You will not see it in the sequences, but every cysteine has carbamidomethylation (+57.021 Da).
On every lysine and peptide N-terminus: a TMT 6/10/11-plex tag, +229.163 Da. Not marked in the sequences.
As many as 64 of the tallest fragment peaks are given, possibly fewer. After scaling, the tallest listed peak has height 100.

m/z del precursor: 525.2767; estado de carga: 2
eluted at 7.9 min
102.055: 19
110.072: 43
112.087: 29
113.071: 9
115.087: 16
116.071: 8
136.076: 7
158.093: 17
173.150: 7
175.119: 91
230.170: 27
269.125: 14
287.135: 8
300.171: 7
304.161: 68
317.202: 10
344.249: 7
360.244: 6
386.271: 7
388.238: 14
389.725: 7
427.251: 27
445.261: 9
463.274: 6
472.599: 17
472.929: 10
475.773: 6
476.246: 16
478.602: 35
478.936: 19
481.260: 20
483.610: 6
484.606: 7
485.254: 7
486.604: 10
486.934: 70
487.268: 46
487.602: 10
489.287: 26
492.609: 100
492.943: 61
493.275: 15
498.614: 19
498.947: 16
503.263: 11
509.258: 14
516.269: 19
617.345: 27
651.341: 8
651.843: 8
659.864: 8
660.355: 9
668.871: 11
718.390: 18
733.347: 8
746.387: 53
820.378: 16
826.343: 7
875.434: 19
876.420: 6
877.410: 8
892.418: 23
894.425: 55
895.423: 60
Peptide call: SATQEER
Confidence: 99%
Formula: C39[13C]4H73N12[15N]O17
Theoretical neutral mass: 1048.5352 Da
Precursor error: +3.5 ppm
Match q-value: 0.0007
Precursor neutral mass: 1048.539 Da
Peak assignments: 102.055 Imm-E; 112.087 Imm-R-NH3; 158.093 y1-NH3; 175.119 y1; 230.170 whole tag; 287.135 y2-NH3; 304.161 y2; 317.202 b1; 360.244 a2; 388.238 b2; 489.287 b3; 516.269 parent-H2O 2+; 617.345 b4; 718.390 a5; 733.347 y6; 746.387 b5; 875.434 b6

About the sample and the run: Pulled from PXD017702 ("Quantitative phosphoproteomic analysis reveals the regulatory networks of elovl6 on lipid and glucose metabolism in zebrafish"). Biological source: Danio rerio. The sample: material: liver; extract: IMAC phosphopeptide enrichment; tmt mix: wild type and elovl6 knockout livers. Digestion was done with trypsin. The measurements used Q Exactive Plus as the mass spectrometer and HCD for fragmentation.